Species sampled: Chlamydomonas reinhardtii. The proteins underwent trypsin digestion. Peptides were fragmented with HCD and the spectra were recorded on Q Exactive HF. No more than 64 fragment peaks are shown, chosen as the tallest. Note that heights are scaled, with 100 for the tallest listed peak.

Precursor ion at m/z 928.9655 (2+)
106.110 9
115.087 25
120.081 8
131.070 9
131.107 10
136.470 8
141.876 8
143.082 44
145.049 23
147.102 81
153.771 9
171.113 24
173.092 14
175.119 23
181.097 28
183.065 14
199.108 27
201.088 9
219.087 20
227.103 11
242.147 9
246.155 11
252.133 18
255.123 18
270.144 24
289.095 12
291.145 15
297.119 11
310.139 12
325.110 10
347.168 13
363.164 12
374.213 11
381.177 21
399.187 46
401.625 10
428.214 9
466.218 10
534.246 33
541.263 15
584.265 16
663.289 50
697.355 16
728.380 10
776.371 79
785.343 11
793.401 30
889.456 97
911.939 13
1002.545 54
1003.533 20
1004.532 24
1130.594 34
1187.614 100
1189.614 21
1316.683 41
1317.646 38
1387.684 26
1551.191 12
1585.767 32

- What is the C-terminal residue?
  It is arginine (R).

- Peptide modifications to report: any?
  Yep: carbamidomethylation on C14.

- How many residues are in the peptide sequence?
  17 residues.

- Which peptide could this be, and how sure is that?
  AAEPTAEGQIIIEC(+57.02)QAR (confidence 99%)

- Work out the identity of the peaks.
  y1 (175.119), y2 (246.155), y3 (374.213), y4 (534.246), y5 (663.289), y6 (776.371), y7 (889.456), y8 (1002.545), y9 (1130.594), y10 (1187.614), y11 (1316.683), y12 (1387.684), y14(2+) (793.401), b2 (143.082), b6 (541.263), a2 (115.087), internal PT-CO (171.113), internal TA (173.092), internal PT-H2O (181.097), internal PT (199.108), internal AE (201.088), internal EP (227.103), internal PTA-H2O (252.133), internal PTA (270.144), internal C(+57.02)Q (289.095), internal AEPT (399.187), internal EGQI (428.214), internal PTAEGQ (584.265)

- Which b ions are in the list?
  b2 and b6.

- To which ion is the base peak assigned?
  m/z 1187.614 = y10; the last 10 residues (GQIIIECQAR), charge 1+.

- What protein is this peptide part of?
  Calponin-homology (CH) domain-containing protein (CHLRE_17g704300v5, A0A2K3CP55), residues 2202 to 2218.

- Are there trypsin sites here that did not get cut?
  Count: 0.